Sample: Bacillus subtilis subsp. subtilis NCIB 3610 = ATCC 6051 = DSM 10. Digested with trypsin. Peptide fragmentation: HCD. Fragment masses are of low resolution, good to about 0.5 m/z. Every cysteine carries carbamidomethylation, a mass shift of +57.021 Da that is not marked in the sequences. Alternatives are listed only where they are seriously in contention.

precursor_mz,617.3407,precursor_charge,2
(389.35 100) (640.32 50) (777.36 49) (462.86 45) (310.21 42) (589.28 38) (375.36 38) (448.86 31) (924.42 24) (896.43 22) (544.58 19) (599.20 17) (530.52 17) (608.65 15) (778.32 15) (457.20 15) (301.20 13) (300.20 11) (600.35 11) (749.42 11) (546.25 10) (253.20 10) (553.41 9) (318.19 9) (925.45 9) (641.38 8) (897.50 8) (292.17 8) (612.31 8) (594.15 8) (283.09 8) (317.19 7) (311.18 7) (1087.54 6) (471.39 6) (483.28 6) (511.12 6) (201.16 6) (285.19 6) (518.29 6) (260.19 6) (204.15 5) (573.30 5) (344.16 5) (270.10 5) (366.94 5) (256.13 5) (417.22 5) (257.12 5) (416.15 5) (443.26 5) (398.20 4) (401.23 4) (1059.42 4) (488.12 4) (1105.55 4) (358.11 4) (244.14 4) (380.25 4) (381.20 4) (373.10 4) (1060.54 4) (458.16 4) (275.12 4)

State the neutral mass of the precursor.
1232.667 Da. Working: subtract the proton mass 1.00728 from the m/z, then multiply by 2.

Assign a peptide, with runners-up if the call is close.
LRQIEHFYK, very strong, 99%

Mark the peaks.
{"y(2) +YK": 310.21, "y(3) +F": 457.20, "b(2) +LR": 270.10, "b(3) +Q": 398.20, "b(5) +IE": 640.32, "b(6) +H": 777.36, "b(6)^2": 389.35, "b(7) +F": 924.42, "b(7)^2": 462.86, "b(8) +Y": 1087.54, "y(2)-H2O": 292.17, "b(2)-NH3": 253.20, "b(3)-H2O": 380.25, "a(5)": 612.31, "a(6)": 749.42, "a(7)": 896.43, "y(3) 13C": 458.16, "b(5) 13C": 641.38, "b(6) 13C": 778.32, "b(7) 13C": 925.45}

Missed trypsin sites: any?
1 in total, after R2.

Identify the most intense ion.
At m/z 389.35: b(6)^2, corresponding to the first 6 residues (LRQIEH), charge 2+.

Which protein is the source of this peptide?
Vegetative catalase (katA, P26901), residues 454 to 462.